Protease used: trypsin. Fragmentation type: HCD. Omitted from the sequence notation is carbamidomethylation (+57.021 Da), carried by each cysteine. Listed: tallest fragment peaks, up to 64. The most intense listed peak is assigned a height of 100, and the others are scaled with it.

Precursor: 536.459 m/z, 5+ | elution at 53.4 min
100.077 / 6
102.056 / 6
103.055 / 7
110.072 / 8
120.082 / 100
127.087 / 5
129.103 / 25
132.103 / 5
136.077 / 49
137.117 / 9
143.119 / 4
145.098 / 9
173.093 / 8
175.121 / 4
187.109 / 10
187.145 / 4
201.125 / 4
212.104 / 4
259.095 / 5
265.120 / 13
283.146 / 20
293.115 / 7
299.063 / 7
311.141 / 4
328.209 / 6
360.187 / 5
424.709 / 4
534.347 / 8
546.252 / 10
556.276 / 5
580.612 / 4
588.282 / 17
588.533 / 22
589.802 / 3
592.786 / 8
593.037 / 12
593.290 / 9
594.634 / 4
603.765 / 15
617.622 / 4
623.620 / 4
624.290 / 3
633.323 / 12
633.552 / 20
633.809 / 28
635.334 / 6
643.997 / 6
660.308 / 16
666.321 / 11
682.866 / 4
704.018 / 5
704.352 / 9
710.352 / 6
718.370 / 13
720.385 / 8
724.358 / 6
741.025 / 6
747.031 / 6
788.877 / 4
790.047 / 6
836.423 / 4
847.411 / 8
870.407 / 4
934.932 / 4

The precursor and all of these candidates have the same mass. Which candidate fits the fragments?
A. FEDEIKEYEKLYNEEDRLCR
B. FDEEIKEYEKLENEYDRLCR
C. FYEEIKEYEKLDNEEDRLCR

Option C. Number of matched b and y ions: 4 for A, 2 for B and 17 for C.

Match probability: 0.99
Assignments: {"Imm-E": 102.06, "Imm-F": 120.08, "Imm-Y": 136.08, "y1": 175.12, "internal EE": 259.10, "internal YE-CO": 265.12, "a2": 283.15, "internal YE": 293.12, "b2": 311.14, "y5(2+)": 360.19, "y6(2+)": 424.71, "y8(2+)": 546.25, "y13(3+)": 580.61, "y9(2+)": 603.77, "y14(3+)": 623.62, "y10(2+)": 660.31, "y15(3+)": 666.32, "y16(3+)": 704.02, "y16(3+) iso1": 704.35, "y11(2+)": 724.36, "y17(3+)": 747.03, "y12(2+)": 788.88, "y18(3+)": 790.05, "y13(2+)": 870.41, "y14(2+)": 934.93}